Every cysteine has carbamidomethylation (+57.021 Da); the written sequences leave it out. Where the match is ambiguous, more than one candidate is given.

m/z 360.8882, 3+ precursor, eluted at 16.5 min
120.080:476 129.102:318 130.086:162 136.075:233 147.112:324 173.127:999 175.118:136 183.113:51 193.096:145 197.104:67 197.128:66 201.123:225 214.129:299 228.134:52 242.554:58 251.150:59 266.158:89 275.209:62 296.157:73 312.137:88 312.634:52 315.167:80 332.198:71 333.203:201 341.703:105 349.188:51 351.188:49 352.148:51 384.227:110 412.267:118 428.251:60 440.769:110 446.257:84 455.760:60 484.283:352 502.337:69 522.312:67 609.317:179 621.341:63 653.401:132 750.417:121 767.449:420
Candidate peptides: {"ISINLQHKK": 0.99}
Molecular formula: C48H85N15O13 | Error: -2.2 ppm | Backbone bonds with an ion: 7 of 8 | Species: Caenorhabditis elegans | Measured neutral mass: 1079.643 Da | Residues whose order the peaks leave open: L5-Q6
Ions assigned:
y1 +K: 147.112
y2 +K: 275.209
y3 +H: 412.267
y5 +LQ: 653.401
y6 +N: 767.449
y6²⁺: 384.227
y7²⁺ +I: 440.769
y8²⁺ +S: 484.283
b2 +IS: 201.123
b4 +IN: 428.251
y1-H2O: 129.102
y1-NH3: 130.086
y4-H2O: 522.312
y6-NH3: 750.417
b2-H2O: 183.113
a2: 173.127
int. IN: 228.134
int. HK: 266.158
int. SIN: 315.167

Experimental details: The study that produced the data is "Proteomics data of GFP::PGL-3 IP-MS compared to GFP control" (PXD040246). The sample originates from Caenorhabditis elegans. Sample details: material: embryos; treatment: heat stress (26 °C); extract: GFP-Trap immunoprecipitation. Peptides were produced with trypsin as the protease. The mass spectrometer used was Orbitrap Exploris 480, with HCD as the fragmentation method.